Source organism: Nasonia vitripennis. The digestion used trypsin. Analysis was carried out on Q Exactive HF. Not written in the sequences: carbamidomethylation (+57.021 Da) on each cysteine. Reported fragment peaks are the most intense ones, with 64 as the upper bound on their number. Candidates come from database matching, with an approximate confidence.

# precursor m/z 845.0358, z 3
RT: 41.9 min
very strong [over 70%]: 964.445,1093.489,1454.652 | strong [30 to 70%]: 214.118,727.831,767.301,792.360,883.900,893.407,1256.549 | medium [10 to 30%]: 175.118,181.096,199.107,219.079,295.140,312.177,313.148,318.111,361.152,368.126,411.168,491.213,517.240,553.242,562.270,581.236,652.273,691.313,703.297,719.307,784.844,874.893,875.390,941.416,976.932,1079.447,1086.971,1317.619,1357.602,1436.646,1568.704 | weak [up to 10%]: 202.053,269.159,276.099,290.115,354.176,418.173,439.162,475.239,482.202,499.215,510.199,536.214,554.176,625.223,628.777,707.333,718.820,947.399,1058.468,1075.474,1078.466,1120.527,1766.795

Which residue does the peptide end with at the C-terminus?
That is arginine (R).

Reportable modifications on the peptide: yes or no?
Yes. Modification list: oxidation on M4.

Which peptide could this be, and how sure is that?
AAAM[Oxidation]GYADPTNPTYEATTESYHR
Probability: 99%

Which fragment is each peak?
175.118 → y1+
181.096 → internal PT-H2O
199.107 → internal PT
214.118 → b3+
219.079 → internal AM[Oxidation]
276.099 → internal AM[Oxidation]G
290.115 → internal AAM[Oxidation]
295.140 → internal PTN-H2O
312.177 → y2+
313.148 → internal PTN
354.176 → b5-CH4SO+
361.152 → b4+
368.126 → internal M[Oxidation]GY
418.173 → b5+
439.162 → internal AM[Oxidation]GY
475.239 → y3+
491.213 → internal PTYE
517.240 → b6-CH4SO+
553.242 → a6+
562.270 → y4+
581.236 → b6+
628.777 → y10++
652.273 → b7+
691.313 → y5+
718.820 → y12-H2O++
727.831 → y12++
767.301 → b8+
784.844 → y13++
792.360 → y6+
874.893 → y15-H2O++
875.390 → y7-H2O+
883.900 → y15++
893.407 → y7+
941.416 → y16++
964.445 → y8+
976.932 → y17++
1058.468 → y18++
1075.474 → y9-H2O+
1078.466 → y19-NH3++
1079.447 → b11+
1086.971 → y19++
1093.489 → y9+
1256.549 → y10+
1357.602 → y11+
1436.646 → y12-H2O+
1454.652 → y12+
1568.704 → y13+
1766.795 → y15+

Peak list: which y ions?
y1, y2, y3, y4, y5, y6, y7, y8, y9, y10, y11, y12, y13, y15, y16, y17, y18 and y19.

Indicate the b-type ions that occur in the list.
b3, b4, b5, b6, b7, b8 and b11.